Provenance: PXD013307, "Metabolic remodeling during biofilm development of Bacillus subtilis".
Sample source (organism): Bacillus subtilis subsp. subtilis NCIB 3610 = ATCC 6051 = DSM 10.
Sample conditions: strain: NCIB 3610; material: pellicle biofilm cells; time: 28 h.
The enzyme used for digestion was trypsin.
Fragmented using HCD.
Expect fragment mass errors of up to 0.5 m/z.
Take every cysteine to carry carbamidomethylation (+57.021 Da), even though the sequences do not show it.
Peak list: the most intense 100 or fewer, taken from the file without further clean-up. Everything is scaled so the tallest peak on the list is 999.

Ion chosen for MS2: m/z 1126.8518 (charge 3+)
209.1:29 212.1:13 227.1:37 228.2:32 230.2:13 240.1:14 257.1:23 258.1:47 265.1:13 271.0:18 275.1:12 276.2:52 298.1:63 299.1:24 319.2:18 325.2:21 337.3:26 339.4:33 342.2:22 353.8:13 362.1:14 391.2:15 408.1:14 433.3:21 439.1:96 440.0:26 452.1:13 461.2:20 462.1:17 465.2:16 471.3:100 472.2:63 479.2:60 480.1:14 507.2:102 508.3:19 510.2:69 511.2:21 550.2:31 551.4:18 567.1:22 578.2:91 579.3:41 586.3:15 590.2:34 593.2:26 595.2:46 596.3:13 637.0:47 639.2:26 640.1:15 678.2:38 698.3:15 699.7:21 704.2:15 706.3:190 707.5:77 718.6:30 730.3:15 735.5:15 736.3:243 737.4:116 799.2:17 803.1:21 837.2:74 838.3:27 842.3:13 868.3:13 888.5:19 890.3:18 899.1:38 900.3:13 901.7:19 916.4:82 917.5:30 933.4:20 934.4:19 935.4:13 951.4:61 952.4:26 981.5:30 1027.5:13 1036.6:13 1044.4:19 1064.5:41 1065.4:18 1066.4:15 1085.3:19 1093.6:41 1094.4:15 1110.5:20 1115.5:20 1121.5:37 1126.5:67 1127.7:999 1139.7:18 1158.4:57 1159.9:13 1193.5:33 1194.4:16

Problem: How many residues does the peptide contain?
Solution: 30 amino acid residues.

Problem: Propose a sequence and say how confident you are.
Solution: LGGAAHAQPIKLDYCSNCNDELNTPEAYEK
Reliability: 0.99

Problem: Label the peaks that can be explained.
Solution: 276.2 -> y2 | 342.2 -> a5 | 439.1 -> y3 | 440.0 -> y3+i | 479.2 -> a6 | 507.2 -> b6 | 508.3 -> b6+i | 510.2 -> y4 | 511.2 -> y4+i | 578.2 -> b7 | 637.0 -> b13(2+) | 639.2 -> y5 | 706.3 -> b8 | 718.6 -> b14(2+) | 736.3 -> y6 | 737.4 -> y6+i | 837.2 -> y7 | 838.3 -> y7+i | 899.1 -> b17(2+) | 916.4 -> b10 | 917.5 -> b10+i | 951.4 -> y8 | 952.4 -> y8+i | 1064.5 -> y9 | 1065.4 -> y9+i | 1093.6 -> b20(2+) | 1139.7 -> b12-H2O | 1158.4 -> b21(2+) | 1193.5 -> y10 | 1194.4 -> y10+i

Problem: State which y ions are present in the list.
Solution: y2, y3, y4, y5, y6, y7, y8, y9 and y10.

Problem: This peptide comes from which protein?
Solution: Glucose-6-phosphate 1-dehydrogenase (zwf, P54547), residues 393 to 422.